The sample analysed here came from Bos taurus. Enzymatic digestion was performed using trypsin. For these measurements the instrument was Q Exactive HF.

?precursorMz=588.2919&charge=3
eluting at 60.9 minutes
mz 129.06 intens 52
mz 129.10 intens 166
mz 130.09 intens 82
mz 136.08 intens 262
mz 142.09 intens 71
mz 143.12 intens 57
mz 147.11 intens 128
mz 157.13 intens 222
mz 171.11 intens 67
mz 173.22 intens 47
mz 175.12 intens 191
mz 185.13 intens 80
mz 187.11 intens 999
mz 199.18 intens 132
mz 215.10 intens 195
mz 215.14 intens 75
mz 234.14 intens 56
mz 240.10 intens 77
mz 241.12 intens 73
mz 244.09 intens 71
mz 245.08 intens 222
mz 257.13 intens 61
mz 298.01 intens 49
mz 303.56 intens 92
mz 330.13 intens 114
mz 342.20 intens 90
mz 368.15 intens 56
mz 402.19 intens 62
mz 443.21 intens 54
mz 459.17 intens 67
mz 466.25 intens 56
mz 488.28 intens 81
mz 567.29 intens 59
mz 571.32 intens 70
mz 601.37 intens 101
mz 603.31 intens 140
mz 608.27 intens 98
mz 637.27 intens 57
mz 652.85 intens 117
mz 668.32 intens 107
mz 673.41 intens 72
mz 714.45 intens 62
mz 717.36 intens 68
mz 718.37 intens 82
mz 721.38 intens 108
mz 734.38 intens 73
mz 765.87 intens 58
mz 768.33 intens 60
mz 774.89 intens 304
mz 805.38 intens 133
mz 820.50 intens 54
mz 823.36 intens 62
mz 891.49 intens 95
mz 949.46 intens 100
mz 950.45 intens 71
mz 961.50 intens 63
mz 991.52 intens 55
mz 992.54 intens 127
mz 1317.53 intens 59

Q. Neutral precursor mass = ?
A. That works out to 1761.854 Da: (m/z − 1.00728) × 3.

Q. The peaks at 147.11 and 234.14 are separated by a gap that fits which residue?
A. The distance between the peaks is 87.03, which fits the residue mass of serine (S), 87.03.

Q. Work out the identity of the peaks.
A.
ion	m/z
y1	147.11
y2	234.14
y5	567.29
y6	668.32
y7	805.38
y11²⁺	603.31
y12²⁺	652.85
y13²⁺	717.36
y14²⁺	774.89
b2	215.10
b3	330.13
b4	459.17
y1-H2O	129.10
y1-NH3	130.09
y14-H2O²⁺	765.87
a2	187.11
internal DE	245.08
internal VDEV	443.21

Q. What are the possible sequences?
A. {"DVDEVSSLLHTSVM[+15.9949]SK": 0.99}

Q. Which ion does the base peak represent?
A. The peak at m/z 187.11 is the ion a2, which here means the first 2 residues (DV), charge 1+, minus CO.

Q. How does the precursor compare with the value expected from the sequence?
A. That is an error of +4.8 ppm, since the calculated m/z is 588.2891.

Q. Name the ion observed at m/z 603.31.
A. m/z: 603.31 | Ion: y11²⁺ | Description: the last 11 residues (SSLLHTSVMSK), charge 2+

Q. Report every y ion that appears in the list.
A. y1, y2, y5, y6, y7, y11, y12, y13 and y14.